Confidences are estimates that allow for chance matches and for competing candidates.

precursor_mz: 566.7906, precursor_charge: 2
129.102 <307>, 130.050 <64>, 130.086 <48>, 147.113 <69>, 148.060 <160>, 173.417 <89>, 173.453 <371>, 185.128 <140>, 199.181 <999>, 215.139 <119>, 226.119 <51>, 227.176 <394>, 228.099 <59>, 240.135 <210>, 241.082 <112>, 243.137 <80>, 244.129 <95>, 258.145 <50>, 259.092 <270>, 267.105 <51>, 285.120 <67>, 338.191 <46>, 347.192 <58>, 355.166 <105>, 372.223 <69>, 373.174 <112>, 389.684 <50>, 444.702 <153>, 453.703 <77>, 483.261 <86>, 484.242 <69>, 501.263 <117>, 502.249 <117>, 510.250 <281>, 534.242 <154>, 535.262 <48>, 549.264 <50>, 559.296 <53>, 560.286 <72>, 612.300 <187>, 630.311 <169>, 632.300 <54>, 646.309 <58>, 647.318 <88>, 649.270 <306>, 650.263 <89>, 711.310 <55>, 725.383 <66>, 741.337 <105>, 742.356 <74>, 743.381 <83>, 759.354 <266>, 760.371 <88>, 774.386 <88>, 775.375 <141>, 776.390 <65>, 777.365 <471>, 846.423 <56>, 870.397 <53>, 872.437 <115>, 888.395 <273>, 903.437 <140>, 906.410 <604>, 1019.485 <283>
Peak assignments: 148.06 (y1) | 534.24 (y4) | 649.27 (y5) | 777.37 (y6) | 906.41 (y7) | 453.70 (y7(2+)) | 1019.49 (y8) | 510.25 (y8(2+)) | 227.18 (b2) | 130.05 (y1-18) | 259.09 (y2-18) | 759.35 (y6-18) | 888.40 (y7-18) | 444.70 (y7-18(2+)) | 199.18 (a2) | 215.14 (LE-28 internal) | 240.14 (EK-18 internal) | 243.14 (LE internal) | 244.13 (KD internal) | 258.15 (EK internal) | 372.22 (KDK internal) | 373.17 (EKD internal)
Candidates, best first:
#1 ILEKDKEEE (confident)
Molecular formula: C48H81N11O20; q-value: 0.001; From protein: HlyC/CorC family transporter (HMPREF0397_0525, D5RBE0); Position in protein: 408-416; Organism: Fusobacterium nucleatum; Neutral mass: 1131.567 Da; Residues the ladder does not order: K6-E8

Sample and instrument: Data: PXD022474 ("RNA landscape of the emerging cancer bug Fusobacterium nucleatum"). Sample source (organism): Fusobacterium nucleatum subsp. nucleatum ATCC 23726. Digestion was done with trypsin. MS instrument: Orbitrap Fusion | fragmentation: HCD.